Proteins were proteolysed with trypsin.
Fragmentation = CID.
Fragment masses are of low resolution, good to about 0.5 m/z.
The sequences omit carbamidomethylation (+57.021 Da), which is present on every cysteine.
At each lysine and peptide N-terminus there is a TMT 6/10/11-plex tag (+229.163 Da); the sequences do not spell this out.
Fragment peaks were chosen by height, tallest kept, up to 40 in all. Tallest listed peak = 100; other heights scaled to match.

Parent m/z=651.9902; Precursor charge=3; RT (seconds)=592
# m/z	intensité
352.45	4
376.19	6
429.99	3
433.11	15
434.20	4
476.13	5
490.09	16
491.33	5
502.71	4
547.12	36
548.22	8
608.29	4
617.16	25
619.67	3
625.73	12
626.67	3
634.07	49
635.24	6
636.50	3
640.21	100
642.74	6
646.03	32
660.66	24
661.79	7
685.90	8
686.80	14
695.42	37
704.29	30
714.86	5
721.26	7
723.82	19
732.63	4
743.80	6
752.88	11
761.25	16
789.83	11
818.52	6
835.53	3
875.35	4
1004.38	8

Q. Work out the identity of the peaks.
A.
y(1) 376.19
y(2) 433.11
y(3) 490.09
y(4) 547.12
y(5) 634.07
y(6) 721.26
y(12)²⁺ 625.73
b(8) 875.35
b(9) 1004.38
b(9)²⁺ 502.71
b(12)²⁺ 660.66
b(14)²⁺ 732.63
b(16)²⁺ 789.83
b(11)-H2O²⁺ 608.29
b(13)-H2O²⁺ 695.42
b(14)-H2O²⁺ 723.82
b(5) or b(13)²⁺ 704.29
b(6) or b(15)²⁺ 761.25
precursor-H2O³⁺ 646.03
y(2) 13C 434.20
y(4) 13C 548.22
y(5) 13C 635.24

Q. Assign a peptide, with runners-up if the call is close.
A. ASSTQGGGEDNSSGGGK [99%]

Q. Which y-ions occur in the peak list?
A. y1, y2, y3, y4, y5, y6 and y12.

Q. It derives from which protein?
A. Retinoic acid-induced protein 1 (Rai1, Q61818, Mus musculus), residues 1450 to 1466.

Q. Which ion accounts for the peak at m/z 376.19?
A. m/z 376.19 represents y(1), namely the last residue (K), charge 1+.